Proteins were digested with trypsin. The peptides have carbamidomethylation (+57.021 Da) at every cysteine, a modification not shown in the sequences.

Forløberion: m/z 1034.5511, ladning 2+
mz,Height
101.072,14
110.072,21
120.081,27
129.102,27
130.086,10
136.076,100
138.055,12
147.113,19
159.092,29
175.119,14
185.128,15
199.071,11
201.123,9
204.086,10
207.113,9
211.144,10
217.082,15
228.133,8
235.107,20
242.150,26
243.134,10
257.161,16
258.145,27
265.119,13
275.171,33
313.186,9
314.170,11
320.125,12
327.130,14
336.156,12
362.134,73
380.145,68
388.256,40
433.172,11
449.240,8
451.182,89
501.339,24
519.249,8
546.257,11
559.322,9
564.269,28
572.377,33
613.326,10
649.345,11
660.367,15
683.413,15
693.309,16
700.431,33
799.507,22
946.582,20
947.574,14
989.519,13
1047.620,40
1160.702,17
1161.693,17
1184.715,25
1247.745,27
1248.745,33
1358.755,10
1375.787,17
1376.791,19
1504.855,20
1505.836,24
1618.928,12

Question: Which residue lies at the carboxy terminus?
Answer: Lysine, written K.

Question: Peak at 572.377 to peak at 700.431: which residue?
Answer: The gap is 128.054, which matches glutamine (Q), residue mass 128.059.

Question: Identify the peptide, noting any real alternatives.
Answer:
1. DTYALEQSLTFVQALIQK	99%

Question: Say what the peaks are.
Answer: 101.072 -> imm. Q | 120.081 -> imm. F | 129.102 -> y1-H2O+ | 130.086 -> y1-NH3+ | 136.076 -> imm. Y | 147.113 -> y1+ | 185.128 -> int(AL) | 199.071 -> b2-H2O+ | 201.123 -> int(SL) | 207.113 -> int(YA-CO) | 217.082 -> b2+ | 228.133 -> int(VQ) | 235.107 -> int(YA) | 242.150 -> int(IQ) | 243.134 -> int(LE) | 257.161 -> y2-H2O+ | 258.145 -> y2-NH3+ | 265.119 -> int(TY) | 275.171 -> y2+ | 313.186 -> int(QAL) | 314.170 -> int(ALE) | 336.156 -> int(TYA) | 362.134 -> b3-H2O+ | 380.145 -> b3+ | 388.256 -> y3+ | 433.172 -> b4-H2O+ | 449.240 -> int(TYAL) | 451.182 -> b4+ | 501.339 -> y4+ | 546.257 -> b5-H2O+ | 564.269 -> b5+ | 572.377 -> y5+ | 683.413 -> y6-NH3+ | 693.309 -> b6+ | 700.431 -> y6+ | 799.507 -> y7+ | 946.582 -> y8+ | 1047.620 -> y9+ | 1160.702 -> y10+ | 1247.745 -> y11+ | 1248.745 -> y11+ iso1 | 1358.755 -> y12-NH3+ | 1375.787 -> y12+ | 1376.791 -> y12+ iso1

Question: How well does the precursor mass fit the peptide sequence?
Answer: Against the calculated m/z of 1034.5517, the error is -0.6 ppm.

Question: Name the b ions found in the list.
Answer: b2, b3, b4, b5 and b6.

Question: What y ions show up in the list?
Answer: y1, y2, y3, y4, y5, y6, y7, y8, y9, y10, y11 and y12.

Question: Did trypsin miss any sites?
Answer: Zero missed sites.